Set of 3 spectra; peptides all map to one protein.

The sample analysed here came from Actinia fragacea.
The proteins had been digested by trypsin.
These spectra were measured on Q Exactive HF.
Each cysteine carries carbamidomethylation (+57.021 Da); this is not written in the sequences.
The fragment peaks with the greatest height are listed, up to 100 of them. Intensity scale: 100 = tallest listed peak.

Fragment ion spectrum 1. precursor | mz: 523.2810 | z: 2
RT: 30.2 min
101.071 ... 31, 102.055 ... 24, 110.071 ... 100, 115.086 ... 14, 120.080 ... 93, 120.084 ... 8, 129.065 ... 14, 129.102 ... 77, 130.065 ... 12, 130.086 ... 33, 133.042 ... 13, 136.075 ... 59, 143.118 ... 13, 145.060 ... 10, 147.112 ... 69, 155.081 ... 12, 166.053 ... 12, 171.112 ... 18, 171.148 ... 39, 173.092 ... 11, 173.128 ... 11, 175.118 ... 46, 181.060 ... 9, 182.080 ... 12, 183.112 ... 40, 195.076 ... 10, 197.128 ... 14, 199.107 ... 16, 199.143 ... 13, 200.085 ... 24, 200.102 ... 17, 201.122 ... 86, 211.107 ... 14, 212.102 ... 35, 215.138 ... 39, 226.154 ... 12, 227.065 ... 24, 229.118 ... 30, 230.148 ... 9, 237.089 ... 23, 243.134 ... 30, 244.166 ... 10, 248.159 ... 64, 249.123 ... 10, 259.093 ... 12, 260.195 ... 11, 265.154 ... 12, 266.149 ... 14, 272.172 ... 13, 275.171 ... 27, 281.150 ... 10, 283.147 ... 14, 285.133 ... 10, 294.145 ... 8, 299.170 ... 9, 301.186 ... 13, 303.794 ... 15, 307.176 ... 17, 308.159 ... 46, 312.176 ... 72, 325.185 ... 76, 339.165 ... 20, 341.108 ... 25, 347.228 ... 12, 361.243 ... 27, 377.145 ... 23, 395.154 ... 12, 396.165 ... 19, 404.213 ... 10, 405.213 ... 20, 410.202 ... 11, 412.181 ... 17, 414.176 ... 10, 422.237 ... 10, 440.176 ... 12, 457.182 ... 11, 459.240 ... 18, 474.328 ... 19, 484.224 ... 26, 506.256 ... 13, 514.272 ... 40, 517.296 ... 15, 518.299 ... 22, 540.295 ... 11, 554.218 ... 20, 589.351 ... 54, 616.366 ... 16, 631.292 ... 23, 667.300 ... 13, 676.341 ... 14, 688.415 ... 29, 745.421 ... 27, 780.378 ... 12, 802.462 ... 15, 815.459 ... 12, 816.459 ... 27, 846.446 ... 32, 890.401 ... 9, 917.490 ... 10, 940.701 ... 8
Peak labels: 147.112 is y1; 248.159 is y2; 361.243 is y3; 474.328 is y4; 589.351 is y5; 688.415 is y6; 802.462 is y7; 917.490 is y8; 129.102 is y1-H2O; 130.086 is y1-NH3; 230.148 is y2-H2O; 227.065 is b2-NH3; 341.108 is b3-NH3; 440.176 is b4-NH3; 554.218 is b5-H2O; 667.300 is b6-H2O; 780.378 is b7-H2O; 101.071 is a1; 514.272 is p-H2O²⁺
Possible sequences:
#1 QDNVDLLTK, probability 99%

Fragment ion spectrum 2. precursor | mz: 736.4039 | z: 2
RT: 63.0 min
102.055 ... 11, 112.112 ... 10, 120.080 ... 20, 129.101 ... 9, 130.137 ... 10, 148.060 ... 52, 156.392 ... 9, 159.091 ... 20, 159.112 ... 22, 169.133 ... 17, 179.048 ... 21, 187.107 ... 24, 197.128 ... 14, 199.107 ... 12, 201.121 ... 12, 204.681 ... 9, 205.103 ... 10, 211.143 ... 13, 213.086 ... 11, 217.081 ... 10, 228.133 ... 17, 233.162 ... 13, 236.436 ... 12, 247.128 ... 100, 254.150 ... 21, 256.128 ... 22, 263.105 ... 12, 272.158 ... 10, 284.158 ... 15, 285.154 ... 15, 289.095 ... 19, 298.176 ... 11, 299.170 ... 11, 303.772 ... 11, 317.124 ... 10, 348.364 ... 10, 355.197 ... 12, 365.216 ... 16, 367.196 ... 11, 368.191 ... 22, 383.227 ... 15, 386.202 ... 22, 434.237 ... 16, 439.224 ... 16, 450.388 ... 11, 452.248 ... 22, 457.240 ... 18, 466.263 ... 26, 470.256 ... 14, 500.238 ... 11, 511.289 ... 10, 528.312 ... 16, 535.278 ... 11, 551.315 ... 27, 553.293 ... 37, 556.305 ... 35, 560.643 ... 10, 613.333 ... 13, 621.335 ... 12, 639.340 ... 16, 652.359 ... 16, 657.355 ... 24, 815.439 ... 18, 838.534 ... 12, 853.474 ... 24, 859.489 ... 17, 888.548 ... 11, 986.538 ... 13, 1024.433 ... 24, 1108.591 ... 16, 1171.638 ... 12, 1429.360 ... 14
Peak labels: 148.060 is y1; 247.128 is y2; 815.439 is y8; 272.158 is b3; 386.202 is b4; 457.240 is b5; 556.305 is b6; 657.355 is b7; 853.474 is b9; 254.150 is b3-H2O; 368.191 is b4-H2O; 439.224 is b5-H2O; 639.340 is b7-H2O; 1108.591 is b12-H2O; 528.312 is a6; 284.158 is int PVS; 285.154 is int NAV; 298.176 is int VTP; 299.170 is int LNA; 383.227 is int PVSV; 470.256 is int PVSVS; 102.055 is imm E
Possible sequences:
#1 ASLNAVTPVSVSVVE, probability 99%

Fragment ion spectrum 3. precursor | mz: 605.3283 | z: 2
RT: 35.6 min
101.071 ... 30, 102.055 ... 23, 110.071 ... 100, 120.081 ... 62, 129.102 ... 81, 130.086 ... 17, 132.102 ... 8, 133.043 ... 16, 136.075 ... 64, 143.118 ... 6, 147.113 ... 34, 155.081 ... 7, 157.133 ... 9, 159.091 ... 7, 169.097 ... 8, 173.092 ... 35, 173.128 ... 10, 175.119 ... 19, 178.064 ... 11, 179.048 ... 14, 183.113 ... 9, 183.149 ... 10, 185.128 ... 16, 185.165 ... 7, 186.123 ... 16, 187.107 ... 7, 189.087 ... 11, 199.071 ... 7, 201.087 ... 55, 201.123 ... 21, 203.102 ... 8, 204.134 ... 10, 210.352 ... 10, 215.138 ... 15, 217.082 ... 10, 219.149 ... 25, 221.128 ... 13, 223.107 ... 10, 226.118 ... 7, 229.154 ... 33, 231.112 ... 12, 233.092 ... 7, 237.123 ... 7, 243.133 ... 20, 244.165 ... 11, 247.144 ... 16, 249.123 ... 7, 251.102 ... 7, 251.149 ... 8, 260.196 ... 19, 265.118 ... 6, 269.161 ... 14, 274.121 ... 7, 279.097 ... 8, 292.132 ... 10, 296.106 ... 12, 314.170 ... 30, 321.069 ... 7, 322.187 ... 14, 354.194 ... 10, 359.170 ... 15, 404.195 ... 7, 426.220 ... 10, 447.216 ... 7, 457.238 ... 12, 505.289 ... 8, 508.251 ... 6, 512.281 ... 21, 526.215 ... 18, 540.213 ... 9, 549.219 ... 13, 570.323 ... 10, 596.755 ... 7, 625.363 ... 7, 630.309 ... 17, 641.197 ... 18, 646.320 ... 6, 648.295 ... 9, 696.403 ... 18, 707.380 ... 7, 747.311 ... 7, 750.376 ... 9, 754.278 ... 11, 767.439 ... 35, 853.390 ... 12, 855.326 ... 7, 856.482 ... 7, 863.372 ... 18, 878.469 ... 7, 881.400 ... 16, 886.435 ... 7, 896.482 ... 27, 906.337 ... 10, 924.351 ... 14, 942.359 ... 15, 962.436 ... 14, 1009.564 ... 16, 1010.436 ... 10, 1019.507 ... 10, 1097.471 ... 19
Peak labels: 147.113 is y1; 260.196 is y2; 512.281 is y4; 625.363 is y5; 696.403 is y6; 767.439 is y7; 896.482 is y8; 1009.564 is y9; 505.289 is y9²⁺; 201.087 is b2; 314.170 is b3; 129.102 is y1-H2O; 130.086 is y1-NH3; 878.469 is y8-H2O; 173.092 is a2; 322.187 is int AIH; 102.055 is imm E; 110.071 is imm H
Possible sequences:
#1 AELEAAIHDLK, probability 99%

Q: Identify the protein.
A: Major antigen-like (LOC116302483, A0A6P8IMP2, Actinia tenebrosa).